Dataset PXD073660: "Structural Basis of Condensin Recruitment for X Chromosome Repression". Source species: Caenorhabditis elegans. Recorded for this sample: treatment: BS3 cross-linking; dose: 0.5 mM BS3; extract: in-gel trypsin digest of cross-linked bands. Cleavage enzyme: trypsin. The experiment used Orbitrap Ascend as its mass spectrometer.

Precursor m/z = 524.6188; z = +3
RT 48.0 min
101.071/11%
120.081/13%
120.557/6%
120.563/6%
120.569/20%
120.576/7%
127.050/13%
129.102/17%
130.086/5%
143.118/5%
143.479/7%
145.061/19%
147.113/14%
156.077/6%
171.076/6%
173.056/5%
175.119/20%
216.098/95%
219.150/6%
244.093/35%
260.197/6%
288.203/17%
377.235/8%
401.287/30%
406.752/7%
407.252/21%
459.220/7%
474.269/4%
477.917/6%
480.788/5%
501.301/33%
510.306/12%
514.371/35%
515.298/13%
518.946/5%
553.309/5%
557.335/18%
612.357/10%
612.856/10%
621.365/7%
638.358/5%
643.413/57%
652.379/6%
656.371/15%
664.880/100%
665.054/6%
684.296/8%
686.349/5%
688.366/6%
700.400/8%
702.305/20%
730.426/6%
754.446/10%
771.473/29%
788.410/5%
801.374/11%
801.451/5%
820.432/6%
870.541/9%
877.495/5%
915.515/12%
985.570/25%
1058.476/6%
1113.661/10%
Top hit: (+57.02)-DASQKDVQELLLR
Confidence: 75%
Also possible: D(+57.02)ASQKDVQELLLR (prob. 15%)
Too few site-determining ions to place the modification firmly.
Fragment assignments for the first candidate: 664.880 -> y11++, 216.098 -> a2, 643.413 -> y5, 514.371 -> y4, 244.093 -> b2, 401.287 -> y3, 771.473 -> y6, 985.570 -> y8, 702.305 -> b6, 175.119 -> y1, 145.061 -> a1, 557.335 -> y9++, 288.203 -> y2, 656.371 -> y11-NH3++, 801.374 -> b7, 101.071 -> Imm-Q, 612.856 -> y10-NH3++, 1113.661 -> y9, 612.357 -> y10-H2O++, 754.446 -> y6-NH3, 870.541 -> y7, 684.296 -> b6-H2O, 700.400 -> y12++, 377.235 -> y6-H2O++, 459.220 -> internal SQKD, 621.365 -> y10++, 1058.476 -> b9, 518.946 -> p-NH3+++, 173.056 -> b1